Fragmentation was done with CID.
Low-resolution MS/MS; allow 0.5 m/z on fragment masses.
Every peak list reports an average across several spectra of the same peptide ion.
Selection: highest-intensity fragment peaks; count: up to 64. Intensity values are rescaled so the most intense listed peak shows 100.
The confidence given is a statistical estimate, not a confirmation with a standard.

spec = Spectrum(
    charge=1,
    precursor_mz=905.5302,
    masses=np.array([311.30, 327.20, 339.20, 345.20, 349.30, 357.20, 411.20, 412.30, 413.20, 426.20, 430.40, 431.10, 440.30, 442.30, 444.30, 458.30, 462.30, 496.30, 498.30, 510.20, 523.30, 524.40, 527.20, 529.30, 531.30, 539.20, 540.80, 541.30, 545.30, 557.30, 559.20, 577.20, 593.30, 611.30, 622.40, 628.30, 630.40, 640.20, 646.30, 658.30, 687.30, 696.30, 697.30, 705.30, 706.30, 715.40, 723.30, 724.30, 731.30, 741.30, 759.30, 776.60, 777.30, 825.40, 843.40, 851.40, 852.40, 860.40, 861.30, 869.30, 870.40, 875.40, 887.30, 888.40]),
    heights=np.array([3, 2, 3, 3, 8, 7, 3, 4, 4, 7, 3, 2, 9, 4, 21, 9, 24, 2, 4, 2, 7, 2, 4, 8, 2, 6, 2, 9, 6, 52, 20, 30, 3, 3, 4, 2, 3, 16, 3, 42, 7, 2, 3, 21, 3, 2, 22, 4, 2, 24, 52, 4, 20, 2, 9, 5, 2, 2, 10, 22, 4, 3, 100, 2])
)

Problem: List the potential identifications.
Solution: SLKDITTK
Probability correct: 0.99
Other contenders: none close

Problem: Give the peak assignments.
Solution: 349.30 y3; 462.30 y4; 577.20 y5; 705.30 y6; 557.30 b5; 658.30 b6; 759.30 b7; 559.20 y5-H2O; 640.20 b6-H2O; 741.30 b7-H2O; 529.30 a5; 444.30 b4 or y4-H2O; 887.30 precursor-H2O; 706.30 y6 isotope

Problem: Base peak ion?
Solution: m/z 887.30: precursor-H2O, the whole peptide after loss of water.

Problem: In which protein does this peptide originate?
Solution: ATP synthase peripheral stalk subunit OSCP, mitochondrial (Atp5po, Q06647), residues 91 to 98.

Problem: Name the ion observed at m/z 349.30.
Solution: The annotation at m/z 349.30 is y3, which stands for the last 3 residues (TTK), charge 1+.